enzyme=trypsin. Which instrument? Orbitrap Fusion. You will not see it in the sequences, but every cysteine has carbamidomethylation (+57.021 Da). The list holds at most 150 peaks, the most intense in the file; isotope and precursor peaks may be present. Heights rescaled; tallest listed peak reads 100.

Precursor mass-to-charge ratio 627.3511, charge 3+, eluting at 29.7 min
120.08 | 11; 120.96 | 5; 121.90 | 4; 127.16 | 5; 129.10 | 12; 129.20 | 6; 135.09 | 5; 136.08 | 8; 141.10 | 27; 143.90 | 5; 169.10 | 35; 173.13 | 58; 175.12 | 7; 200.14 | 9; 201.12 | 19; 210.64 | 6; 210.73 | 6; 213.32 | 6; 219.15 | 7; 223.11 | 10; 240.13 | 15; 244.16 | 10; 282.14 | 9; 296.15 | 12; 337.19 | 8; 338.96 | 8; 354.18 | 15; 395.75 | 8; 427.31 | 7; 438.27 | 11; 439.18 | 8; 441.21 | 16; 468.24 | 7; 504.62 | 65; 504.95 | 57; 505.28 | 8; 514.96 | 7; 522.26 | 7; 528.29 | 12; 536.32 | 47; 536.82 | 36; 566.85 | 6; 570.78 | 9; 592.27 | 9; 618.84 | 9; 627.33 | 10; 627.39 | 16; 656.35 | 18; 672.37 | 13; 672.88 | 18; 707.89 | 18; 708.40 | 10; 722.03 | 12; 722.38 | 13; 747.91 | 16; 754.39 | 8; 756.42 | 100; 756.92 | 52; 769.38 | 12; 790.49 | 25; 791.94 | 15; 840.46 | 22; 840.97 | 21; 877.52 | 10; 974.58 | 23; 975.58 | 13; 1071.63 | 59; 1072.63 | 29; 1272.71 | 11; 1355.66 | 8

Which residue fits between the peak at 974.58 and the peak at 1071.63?
The gap is 97.05, which matches proline (P), residue mass 97.05.

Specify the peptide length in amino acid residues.
Its length is 19 residues.

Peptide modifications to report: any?
No, there is none to report.

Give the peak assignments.
244.16 (y2 +PK), 438.27 (y4 +PP), 790.49 (y7 +PVR), 395.75 (y7^2+), 877.52 (y8 +S), 974.58 (y9 +P), 1071.63 (y10 +P), 536.32 (y10^2+), 1272.71 (y12 +NS), 672.37 (y13^2+ +A), 707.89 (y14^2+ +A), 756.42 (y15^2+ +P), 791.94 (y16^2+ +A), 528.29 (y16^3+), 840.46 (y17^2+ +P), 201.12 (b2 +SL), 129.10 (y1-H2O), 747.91 (y15-NH3^2+), 173.13 (a2), 141.10 (internal PA-CO), 169.10 (internal PA), 240.13 (internal APA), 282.14 (internal SPP), 337.19 (internal PAPA), 354.18 (internal PAAN), 441.21 (internal PAANS), 522.26 (internal PAPAAN), 536.82 (y10^2+ isotope), 672.88 (y13^2+ isotope), 708.40 (y14^2+ isotope), 756.92 (y15^2+ isotope), 840.97 (y17^2+ isotope), 975.58 (y9 isotope), 1072.63 (y10 isotope)

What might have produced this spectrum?
SLPAPAANSPPSPVRPPPK (confidence 99%)